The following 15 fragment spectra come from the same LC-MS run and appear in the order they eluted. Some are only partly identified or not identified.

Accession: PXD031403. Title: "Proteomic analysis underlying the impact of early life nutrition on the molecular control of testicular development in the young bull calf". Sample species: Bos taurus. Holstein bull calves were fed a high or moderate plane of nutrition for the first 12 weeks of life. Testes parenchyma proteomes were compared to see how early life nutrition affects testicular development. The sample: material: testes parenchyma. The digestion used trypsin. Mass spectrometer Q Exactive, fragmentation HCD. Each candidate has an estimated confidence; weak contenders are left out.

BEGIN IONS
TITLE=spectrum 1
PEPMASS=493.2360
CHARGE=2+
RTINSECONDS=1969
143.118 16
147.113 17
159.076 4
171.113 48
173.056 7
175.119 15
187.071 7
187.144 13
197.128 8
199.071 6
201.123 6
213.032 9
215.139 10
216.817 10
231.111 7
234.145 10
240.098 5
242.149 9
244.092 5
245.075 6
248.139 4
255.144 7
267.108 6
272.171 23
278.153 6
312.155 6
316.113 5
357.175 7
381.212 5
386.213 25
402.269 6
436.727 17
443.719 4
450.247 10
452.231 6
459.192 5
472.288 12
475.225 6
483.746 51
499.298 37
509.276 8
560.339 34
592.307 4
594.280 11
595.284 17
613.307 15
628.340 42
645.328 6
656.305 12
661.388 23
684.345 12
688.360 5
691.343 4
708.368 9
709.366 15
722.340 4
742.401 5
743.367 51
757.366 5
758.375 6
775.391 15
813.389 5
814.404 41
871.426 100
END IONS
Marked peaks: 147.113 y1, 234.145 y2, 381.212 y3, 509.276 y4, 656.305 y5, 592.307 y5-CH4SO, 199.071 b2-H2O, 312.155 b3-H2O, 459.192 b4-H2O
Ranking: {"ESLM(+15.99)QFSK": "highly likely, 85%"}
Share of listed intensity explained: 8%; Bond coverage: 5 of 7; From protein: Regulator of nonsense transcripts 1 (UPF1, A0AAA9T089); Measured neutral mass: 984.457 Da

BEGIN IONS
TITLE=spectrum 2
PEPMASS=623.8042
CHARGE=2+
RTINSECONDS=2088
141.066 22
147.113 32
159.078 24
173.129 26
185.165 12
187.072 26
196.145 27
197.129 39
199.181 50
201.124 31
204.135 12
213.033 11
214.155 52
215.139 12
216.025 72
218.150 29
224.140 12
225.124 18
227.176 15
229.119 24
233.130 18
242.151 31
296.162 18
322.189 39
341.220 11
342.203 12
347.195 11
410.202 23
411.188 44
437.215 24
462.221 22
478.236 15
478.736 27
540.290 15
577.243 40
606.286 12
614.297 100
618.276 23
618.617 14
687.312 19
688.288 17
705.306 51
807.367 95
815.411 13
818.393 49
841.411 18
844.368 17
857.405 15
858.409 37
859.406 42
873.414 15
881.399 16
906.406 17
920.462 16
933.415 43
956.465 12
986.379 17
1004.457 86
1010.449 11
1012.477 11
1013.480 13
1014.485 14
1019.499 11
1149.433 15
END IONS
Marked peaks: 147.113 y1, 218.150 y2, 347.195 y3, 462.221 y4, 577.243 y5, 705.306 y6, 818.393 y7, 933.415 y8, 1004.457 y9, 242.151 b2, 201.124 y2-NH3, 224.140 b2-H2O, 225.124 b2-NH3, 296.162 b3-NH3, 410.202 b4-H2O, 411.188 b4-NH3, 881.399 b8-H2O, 1010.449 b9-H2O, 214.155 a2, 614.297 p-H2O++, 159.078 internal-AD-CO, 187.072 internal-AD, 229.119 internal-DL
Ranking: {"QLADLQDDEAK at M+1": "almost certain, 99%"}
Share of listed intensity explained: 46%; Bond coverage: 9 of 10; From protein: Cingulin like 1 (CGNL1, G5E5V6); Measured neutral mass: 1245.594 Da (M+1 peak)

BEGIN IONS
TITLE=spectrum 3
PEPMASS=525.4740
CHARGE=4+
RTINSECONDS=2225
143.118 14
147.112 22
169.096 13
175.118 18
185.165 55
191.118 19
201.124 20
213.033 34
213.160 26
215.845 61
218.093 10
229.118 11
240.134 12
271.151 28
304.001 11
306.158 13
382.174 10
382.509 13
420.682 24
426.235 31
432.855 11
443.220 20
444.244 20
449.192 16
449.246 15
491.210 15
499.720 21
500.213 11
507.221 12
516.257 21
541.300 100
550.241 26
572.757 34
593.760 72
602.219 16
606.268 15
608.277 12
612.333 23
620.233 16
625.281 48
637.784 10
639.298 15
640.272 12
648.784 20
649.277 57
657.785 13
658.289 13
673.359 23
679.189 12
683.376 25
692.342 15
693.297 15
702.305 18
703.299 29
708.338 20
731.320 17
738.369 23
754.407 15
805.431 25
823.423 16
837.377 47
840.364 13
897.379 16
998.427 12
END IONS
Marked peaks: no assignments
Ranking: unknown
Measured neutral mass: 2097.867 Da

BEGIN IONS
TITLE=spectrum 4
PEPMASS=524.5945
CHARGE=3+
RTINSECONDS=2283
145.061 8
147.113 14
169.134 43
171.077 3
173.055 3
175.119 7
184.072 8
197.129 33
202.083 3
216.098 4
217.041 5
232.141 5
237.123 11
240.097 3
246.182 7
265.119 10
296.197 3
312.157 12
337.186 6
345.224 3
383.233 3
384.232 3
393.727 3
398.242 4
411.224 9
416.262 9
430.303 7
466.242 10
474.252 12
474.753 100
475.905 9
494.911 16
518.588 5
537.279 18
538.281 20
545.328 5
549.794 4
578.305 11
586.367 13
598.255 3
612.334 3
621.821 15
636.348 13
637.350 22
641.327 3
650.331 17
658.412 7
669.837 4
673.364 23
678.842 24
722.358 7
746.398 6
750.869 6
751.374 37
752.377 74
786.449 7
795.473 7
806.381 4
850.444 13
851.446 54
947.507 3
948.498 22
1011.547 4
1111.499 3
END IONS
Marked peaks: 147.113 y1, 246.182 y2, 430.303 y4, 545.328 y5, 658.412 y6, 795.473 y7, 398.242 y7++, 1011.547 y9, 549.794 y10++, 578.305 y11++, 621.821 y12++, 650.331 y13++, 678.842 y14++, 722.358 y15++, 750.869 y16++, 216.098 b3, 641.327 y13-H2O++, 669.837 y14-H2O++, 598.255 b14-H2O++, 518.588 p-H2O+++
Ranking: {"AGSGGSGSSEHLDALVK": "almost certain, 99%"}
Share of listed intensity explained: 19%; Bond coverage: 14 of 16; From protein: Glutaredoxin-related protein 5, mitochondrial (GLRX5, A6QLZ6); Measured neutral mass: 1570.762 Da; Cleavage: one end was not made by the enzyme

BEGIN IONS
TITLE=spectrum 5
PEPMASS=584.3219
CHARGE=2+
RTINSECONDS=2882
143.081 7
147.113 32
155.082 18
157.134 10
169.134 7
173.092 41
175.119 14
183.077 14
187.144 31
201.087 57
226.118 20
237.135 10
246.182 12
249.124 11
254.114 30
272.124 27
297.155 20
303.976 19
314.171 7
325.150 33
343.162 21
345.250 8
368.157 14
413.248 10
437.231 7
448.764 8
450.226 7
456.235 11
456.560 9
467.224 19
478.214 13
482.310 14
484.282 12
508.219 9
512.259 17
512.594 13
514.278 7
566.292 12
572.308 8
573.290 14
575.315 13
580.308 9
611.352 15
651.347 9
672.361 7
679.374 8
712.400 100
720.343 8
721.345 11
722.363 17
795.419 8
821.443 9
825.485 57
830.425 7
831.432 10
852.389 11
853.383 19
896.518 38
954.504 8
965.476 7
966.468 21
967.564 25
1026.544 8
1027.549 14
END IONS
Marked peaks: 147.113 y1, 246.182 y2, 345.250 y3, 482.310 y4, 611.352 y5, 712.400 y6, 825.485 y7, 413.248 y7++, 896.518 y8, 448.764 y8++, 967.564 y9, 484.282 y9++, 201.087 b2, 272.124 b3, 343.162 b4, 183.077 b2-H2O, 254.114 b3-H2O, 325.150 b4-H2O, 173.092 a2, 575.315 p-H2O++, 143.081 internal-AA, 237.135 internal-HV, 368.157 internal-TEH, 467.224 internal-TEHV
Ranking: {"EAAAITEHVVK": "almost certain, 99%"}
Share of listed intensity explained: 57%; Bond coverage: 9 of 10; From protein: Protein disulfide-isomerase A4 (PDIA4, Q29RV1); Measured neutral mass: 1166.629 Da; Cleavage: one end was not made by the enzyme

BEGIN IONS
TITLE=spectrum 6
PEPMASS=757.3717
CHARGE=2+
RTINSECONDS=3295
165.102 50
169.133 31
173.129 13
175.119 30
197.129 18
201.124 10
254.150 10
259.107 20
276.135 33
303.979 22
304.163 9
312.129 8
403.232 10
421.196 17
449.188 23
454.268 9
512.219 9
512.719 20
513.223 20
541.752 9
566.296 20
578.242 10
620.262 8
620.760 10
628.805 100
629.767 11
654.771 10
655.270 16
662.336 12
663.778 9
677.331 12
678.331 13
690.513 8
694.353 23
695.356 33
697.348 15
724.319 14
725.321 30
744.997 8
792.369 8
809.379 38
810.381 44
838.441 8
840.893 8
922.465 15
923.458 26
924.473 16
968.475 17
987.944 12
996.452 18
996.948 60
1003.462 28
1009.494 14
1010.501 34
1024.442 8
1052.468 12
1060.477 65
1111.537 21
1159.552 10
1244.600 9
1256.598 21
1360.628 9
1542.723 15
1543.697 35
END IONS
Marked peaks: 662.336 y6, 1003.462 y9, 1060.477 y10, 1159.552 y11, 1256.598 y12, 628.805 y12++, 454.268 b5
Ranking: {"SGLPVGPEN(+0.98)GEELSK": "more likely than not, 80%"}
Measured neutral mass: 1512.729 Da

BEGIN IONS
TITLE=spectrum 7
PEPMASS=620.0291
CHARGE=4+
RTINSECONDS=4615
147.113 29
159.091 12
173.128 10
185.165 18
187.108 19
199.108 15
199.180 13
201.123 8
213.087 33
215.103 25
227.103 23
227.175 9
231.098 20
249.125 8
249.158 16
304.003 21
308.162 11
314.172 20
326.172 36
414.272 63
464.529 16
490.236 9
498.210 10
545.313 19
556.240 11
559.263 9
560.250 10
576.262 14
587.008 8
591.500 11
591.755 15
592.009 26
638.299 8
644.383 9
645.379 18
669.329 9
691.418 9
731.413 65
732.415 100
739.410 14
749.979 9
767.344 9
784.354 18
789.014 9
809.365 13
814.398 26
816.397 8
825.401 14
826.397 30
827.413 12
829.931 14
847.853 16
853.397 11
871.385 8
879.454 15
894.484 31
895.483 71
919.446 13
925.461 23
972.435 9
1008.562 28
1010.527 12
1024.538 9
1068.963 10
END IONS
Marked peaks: 147.113 y1, 556.240 y4, 669.329 y5, 784.354 y6, 871.385 y7, 972.435 y8, 809.365 y14++, 1068.963 y18++, 159.091 imm. W
Ranking: {"LPEFADWAHQHGDTSDIM(+15.99)FDK at M+1": "highly likely, 90%"}
Share of listed intensity explained: 10%; Bond coverage: 8 of 20; Measured neutral mass: 2476.087 Da (M+1 peak)

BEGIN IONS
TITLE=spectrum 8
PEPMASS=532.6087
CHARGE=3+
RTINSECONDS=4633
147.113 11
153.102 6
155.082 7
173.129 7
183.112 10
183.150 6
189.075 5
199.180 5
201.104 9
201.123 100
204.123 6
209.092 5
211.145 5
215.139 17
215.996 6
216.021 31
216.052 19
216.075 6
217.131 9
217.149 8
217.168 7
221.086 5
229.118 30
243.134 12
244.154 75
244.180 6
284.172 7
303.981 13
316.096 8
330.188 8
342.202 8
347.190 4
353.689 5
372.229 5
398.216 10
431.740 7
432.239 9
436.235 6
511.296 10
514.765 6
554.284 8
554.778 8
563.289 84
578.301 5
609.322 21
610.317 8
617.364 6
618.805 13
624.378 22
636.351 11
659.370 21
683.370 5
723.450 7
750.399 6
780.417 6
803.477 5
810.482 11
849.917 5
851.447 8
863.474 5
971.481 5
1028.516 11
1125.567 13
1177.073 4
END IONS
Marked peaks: no assignments
Ranking: unassigned
Measured neutral mass: 1594.804 Da

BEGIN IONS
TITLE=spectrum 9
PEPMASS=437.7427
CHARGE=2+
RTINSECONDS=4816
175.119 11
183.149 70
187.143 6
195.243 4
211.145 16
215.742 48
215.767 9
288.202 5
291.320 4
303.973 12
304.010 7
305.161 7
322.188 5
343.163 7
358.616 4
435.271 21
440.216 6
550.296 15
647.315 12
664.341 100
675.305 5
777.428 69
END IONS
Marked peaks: 175.119 y1, 322.188 y2, 435.271 y3, 550.296 y4, 664.341 y5, 777.428 y6, 211.145 b2, 440.216 b4, 305.161 y2-NH3, 647.315 y5-NH3, 183.149 a2, 343.163 internal-LND
Ranking: {"PLNDIFR": "almost certain, 99%"}
Share of listed intensity explained: 77%; Bond coverage: 6 of 6; From protein: Lysosome-associated membrane glycoprotein 2 (LAMP2, F6RXB9); Measured neutral mass: 873.471 Da; Cleavage: one end was not made by the enzyme

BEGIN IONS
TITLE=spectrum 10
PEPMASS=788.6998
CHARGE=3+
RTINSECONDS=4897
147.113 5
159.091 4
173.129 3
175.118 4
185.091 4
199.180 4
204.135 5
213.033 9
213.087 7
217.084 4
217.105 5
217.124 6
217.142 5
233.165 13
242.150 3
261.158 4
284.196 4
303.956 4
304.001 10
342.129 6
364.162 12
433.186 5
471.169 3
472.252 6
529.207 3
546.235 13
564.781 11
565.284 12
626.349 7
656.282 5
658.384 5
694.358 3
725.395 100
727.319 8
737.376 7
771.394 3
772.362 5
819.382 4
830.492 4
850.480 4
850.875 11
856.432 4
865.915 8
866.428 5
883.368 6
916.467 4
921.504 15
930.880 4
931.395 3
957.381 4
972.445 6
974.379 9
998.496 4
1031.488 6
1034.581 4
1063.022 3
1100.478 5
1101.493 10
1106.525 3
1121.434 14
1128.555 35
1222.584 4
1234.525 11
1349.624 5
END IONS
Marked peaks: 147.113 y1, 204.135 y2, 658.384 y7, 916.467 y9, 1031.488 y10, 1128.555 y11, 564.781 y11++, 656.282 b5, 727.319 b6, 364.162 b6++, 974.379 b8, 1121.434 b9, 1234.525 b10, 242.150 internal-ALG, 342.129 internal-PDE, 565.284 y11++ iso1
Ranking: {"HEQNFASC(+57.02)FLPDEEAAQALGK at M+2": "almost certain, 99%"}
Share of listed intensity explained: 30%; Bond coverage: 10 of 20; From protein: Cullin 7 (CUL7, E1BK00); Measured neutral mass: 2363.078 Da (M+2 peak)

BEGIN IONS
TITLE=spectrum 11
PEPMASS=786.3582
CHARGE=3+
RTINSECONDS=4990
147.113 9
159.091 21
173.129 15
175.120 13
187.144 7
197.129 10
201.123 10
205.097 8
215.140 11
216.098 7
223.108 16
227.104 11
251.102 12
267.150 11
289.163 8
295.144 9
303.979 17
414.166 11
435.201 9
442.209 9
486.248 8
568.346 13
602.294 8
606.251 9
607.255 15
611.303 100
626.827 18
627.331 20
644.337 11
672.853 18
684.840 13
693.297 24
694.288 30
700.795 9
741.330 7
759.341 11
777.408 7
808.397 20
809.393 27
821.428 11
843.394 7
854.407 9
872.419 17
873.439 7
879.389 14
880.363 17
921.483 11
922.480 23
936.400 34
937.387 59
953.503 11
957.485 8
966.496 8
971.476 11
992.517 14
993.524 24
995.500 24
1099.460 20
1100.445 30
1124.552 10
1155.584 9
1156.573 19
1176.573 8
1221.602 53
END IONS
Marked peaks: 175.120 y1, 435.201 y3, 607.255 y5, 694.288 y6, 880.363 y7, 937.387 y8, 1100.445 y9, 215.140 b2, 759.341 b7, 872.419 b8, 971.476 b9, 606.251 y10-NH3++, 197.129 b2-H2O, 741.330 b7-H2O, 854.407 b8-H2O, 187.144 a2, 159.091 imm. W
Ranking: {"LTESPC(+57.02)ALVASQYGWSGN(+0.98)MER": "highly likely, 95%"}
Share of listed intensity explained: 27%; Bond coverage: 11 of 20; From protein: Endoplasmin (HSP90B1, Q95M18); Measured neutral mass: 2356.053 Da

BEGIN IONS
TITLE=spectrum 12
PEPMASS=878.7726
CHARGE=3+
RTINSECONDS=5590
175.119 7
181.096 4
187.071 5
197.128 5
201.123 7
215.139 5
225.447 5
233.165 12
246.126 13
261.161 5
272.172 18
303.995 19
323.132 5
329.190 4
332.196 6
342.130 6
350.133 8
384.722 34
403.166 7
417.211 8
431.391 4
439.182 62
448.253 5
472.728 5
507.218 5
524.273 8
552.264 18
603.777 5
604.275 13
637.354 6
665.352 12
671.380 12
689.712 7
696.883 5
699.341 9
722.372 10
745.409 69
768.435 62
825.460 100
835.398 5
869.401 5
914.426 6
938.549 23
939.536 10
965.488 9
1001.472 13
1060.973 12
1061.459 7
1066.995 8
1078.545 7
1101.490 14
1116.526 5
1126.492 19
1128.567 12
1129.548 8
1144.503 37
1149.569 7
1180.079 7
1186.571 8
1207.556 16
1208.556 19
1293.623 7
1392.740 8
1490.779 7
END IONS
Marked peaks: 175.119 y1, 671.380 y6, 768.435 y7, 384.722 y7++, 825.460 y8, 938.549 y9, 1392.740 y13, 696.883 y13++, 745.409 y14++, 1144.503 b11, 1126.492 b11-H2O, 215.139 a2, 187.071 internal-GE, 201.123 internal-LS, 342.130 internal-PED, 439.182 internal-PPED, 552.264 internal-PPEDL, 665.352 internal-PPEDLL
Ranking: {"ELGEGEETDLAPPEDLLGPPQALSR at M+1": "highly likely, 90%"}
Share of listed intensity explained: 56%; Bond coverage: 7 of 24; Measured neutral mass: 2633.296 Da (M+1 peak)

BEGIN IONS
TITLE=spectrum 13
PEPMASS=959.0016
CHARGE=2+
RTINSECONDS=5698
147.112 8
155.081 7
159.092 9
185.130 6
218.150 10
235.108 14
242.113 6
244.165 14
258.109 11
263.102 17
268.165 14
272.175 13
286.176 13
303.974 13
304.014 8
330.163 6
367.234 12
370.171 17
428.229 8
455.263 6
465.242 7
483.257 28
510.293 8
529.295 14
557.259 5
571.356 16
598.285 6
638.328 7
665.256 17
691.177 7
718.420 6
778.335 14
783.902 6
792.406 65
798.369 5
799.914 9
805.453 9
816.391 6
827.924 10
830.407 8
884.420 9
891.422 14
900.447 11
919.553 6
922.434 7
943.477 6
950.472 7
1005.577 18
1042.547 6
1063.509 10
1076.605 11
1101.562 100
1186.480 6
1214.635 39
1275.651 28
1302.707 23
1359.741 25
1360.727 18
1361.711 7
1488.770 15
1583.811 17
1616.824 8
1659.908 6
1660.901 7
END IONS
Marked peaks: 571.356 y5, 718.420 y6, 805.453 y7, 1005.577 y9, 1076.605 y10, 1302.707 y12, 1359.741 y13, 1488.770 y14, 1616.824 y15, 428.229 b3, 799.914 y15-H2O++, 272.175 a2, 159.092 imm. W
Ranking: {"WLQEGPEASLSFPVVTR at M+1": "almost certain, 99%"}
Share of listed intensity explained: 19%; Bond coverage: 9 of 16; From protein: Sialoadhesin (SIGLEC1, E1BGL8); Measured neutral mass: 1915.989 Da (M+1 peak)

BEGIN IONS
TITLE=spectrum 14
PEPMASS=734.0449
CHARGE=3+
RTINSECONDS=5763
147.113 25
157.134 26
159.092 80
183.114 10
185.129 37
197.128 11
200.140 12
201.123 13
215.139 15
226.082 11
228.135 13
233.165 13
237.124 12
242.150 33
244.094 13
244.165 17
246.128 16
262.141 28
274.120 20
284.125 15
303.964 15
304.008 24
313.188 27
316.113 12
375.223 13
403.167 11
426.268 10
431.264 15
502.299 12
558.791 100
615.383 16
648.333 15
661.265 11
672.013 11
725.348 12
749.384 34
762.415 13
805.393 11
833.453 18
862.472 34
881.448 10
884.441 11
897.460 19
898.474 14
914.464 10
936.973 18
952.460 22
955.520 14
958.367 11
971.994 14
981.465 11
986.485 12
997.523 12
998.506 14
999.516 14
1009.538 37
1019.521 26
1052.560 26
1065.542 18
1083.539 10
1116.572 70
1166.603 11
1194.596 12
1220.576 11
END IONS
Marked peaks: 147.113 y1, 431.264 y5, 502.299 y6, 615.383 y7, 762.415 y8, 833.453 y9, 1019.521 y11, 1116.572 y12, 558.791 y12++, 242.150 b2, 313.188 b3, 426.268 b4, 897.460 b9, 1083.539 b10, 955.520 y11-CH4SO, 1065.542 b10-H2O, 228.135 internal-GLG, 284.125 internal-PGE, 159.092 imm. W
Ranking: {"IQALGLGEDWPGEAM(+15.99)LAGGGLK at M+1": "almost certain, 99%"}
Share of listed intensity explained: 42%; Bond coverage: 12 of 21; From protein: Procollagen-lysine,2-oxoglutarate 5-dioxygenase 1 (PLOD1, O77588); Measured neutral mass: 2199.113 Da (M+1 peak)

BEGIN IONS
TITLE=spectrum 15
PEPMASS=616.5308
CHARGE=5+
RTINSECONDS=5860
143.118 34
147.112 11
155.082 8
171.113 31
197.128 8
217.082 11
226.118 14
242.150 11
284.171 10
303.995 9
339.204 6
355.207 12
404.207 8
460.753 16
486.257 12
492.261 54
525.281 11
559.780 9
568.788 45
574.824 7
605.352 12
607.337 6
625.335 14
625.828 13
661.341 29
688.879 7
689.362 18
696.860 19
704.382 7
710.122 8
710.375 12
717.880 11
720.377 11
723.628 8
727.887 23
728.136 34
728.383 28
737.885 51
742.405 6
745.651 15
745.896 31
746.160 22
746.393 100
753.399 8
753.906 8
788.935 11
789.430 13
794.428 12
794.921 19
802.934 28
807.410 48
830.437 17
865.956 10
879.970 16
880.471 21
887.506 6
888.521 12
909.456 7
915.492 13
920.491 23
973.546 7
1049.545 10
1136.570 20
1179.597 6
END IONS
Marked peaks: 147.112 y1, 284.171 y2, 355.207 y3, 605.352 y5, 720.377 y6, 807.410 y7, 404.207 y7++, 920.491 y8, 460.753 y8++, 1049.545 y9, 1136.570 y10, 568.788 y10++, 625.335 y11++, 689.362 y13++, 737.885 y14++, 794.428 y15++, 909.456 y17++, 171.113 b2, 242.150 b3, 574.824 b11++, 688.879 b13++, 746.393 b14++, 802.934 b15++, 879.970 b17++, 915.492 b18++, 559.780 y10-H2O++, 143.118 a2, 155.082 internal-PG, 217.082 internal-SE, 226.118 internal-PGA, 339.204 internal-LPGA, 880.471 b17++ iso1
Ranking: {"VAAALTK(+57.02)AVEHLDDLPGALSELSDLHAHK": "about even, 60%", "VAAALTKAVEH(+57.02)LDDLPGALSELSDLHAHK": "less likely, 5%"}
Too few site-determining ions to place the modification firmly.
Measured neutral mass: 3077.618 Da